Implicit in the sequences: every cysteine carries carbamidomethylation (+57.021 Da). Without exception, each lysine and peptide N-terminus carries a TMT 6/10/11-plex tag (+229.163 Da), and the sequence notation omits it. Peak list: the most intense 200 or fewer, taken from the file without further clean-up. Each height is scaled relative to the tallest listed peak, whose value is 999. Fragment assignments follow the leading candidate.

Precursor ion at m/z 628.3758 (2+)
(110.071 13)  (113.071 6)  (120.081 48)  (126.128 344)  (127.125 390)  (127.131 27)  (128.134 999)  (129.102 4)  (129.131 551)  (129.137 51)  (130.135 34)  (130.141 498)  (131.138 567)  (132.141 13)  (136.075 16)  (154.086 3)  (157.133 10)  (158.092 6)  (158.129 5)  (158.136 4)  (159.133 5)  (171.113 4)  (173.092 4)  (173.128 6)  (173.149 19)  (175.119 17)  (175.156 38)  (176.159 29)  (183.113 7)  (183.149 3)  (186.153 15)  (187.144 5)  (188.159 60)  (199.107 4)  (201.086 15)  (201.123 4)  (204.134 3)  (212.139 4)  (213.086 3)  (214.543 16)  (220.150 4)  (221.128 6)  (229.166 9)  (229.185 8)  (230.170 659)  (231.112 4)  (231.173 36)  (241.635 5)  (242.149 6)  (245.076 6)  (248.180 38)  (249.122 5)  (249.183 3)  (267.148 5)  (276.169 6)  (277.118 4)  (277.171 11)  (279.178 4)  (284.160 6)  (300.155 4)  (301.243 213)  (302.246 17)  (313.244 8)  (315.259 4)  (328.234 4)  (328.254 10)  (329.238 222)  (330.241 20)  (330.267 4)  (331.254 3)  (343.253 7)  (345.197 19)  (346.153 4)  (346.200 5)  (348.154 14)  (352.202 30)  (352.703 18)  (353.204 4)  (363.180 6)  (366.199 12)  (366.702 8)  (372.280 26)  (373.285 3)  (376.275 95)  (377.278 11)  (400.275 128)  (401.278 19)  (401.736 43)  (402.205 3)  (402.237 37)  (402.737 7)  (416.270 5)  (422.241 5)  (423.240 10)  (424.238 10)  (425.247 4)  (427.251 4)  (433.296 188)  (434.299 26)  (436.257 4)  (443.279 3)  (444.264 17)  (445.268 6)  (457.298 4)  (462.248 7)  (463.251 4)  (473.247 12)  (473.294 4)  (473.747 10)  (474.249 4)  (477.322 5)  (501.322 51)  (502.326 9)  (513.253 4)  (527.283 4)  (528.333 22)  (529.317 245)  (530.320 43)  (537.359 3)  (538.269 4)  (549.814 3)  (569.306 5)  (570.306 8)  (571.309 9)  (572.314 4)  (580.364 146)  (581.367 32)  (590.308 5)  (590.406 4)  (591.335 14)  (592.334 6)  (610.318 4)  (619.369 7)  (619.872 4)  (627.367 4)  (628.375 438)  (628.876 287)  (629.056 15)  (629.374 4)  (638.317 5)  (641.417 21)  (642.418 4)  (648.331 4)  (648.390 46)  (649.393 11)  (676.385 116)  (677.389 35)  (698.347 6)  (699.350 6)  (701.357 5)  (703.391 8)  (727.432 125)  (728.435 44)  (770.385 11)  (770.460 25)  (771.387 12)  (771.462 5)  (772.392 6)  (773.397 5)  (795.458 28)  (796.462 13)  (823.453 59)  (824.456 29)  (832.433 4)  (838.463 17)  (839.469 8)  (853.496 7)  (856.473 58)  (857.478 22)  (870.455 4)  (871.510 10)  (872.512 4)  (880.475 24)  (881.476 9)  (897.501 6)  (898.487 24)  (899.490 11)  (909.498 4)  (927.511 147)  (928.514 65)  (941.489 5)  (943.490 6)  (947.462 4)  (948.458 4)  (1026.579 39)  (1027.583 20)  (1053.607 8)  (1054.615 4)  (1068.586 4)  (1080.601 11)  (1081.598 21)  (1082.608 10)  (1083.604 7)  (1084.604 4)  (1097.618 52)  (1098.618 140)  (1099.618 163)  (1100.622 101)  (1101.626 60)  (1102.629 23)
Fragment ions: {"376.275": "y(1) +K", "433.296": "y(2) +G", "580.364": "y(3) +F", "727.432": "y(4) +F", "856.473": "y(5) +E", "927.511": "y(6) +A", "329.238": "b(1) +V", "400.275": "b(2) +A", "529.317": "b(3) +E", "676.385": "b(4) +F", "823.453": "b(5) +F", "880.475": "b(6) +G", "416.270": "y(2)-NH3", "838.463": "y(5)-H2O", "909.498": "y(6)-H2O", "301.243": "a(1)", "372.280": "a(2)", "501.322": "a(3)", "648.390": "a(4)", "795.458": "a(5)", "619.369": "precursor-H2O++", "628.375": "precursor++", "173.092": "int AE-CO", "201.086": "int AE", "249.122": "int EF-CO", "277.118": "int EF", "348.154": "int AEF", "120.081": "Imm-F", "230.170": "cleaved tag", "126.128": "tag reporter", "127.125": "tag reporter", "127.131": "tag reporter", "128.134": "tag reporter", "129.131": "tag reporter", "129.137": "tag reporter", "130.135": "tag reporter", "130.141": "tag reporter", "131.138": "tag reporter", "132.141": "tag reporter isotope", "231.173": "cleaved tag isotope", "302.246": "a(1) isotope", "330.241": "b(1) isotope", "373.285": "a(2) isotope", "377.278": "y(1) isotope", "401.278": "b(2) isotope", "434.299": "y(2) isotope", "502.326": "a(3) isotope", "530.320": "b(3) isotope", "581.367": "y(3) isotope", "619.872": "precursor-H2O++ isotope", "628.876": "precursor++ isotope", "629.374": "precursor++ 2nd isotope", "649.393": "a(4) isotope", "677.389": "b(4) isotope", "728.435": "y(4) isotope", "796.462": "a(5) isotope", "824.456": "b(5) isotope", "839.469": "y(5)-H2O isotope", "857.478": "y(5) isotope", "881.476": "b(6) isotope", "928.514": "y(6) isotope"}
Best match: VAEFFGK (99%)
Mods: only the fixed ones; Molecular formula: C55[13C]8H96N10[15N]2O14; Calculated mass: 1254.7378 Da; Precursor error: -0.6 ppm; Matched intensity: 81%; Observed mass: 1254.737 Da

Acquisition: Proteolytic enzyme: trypsin.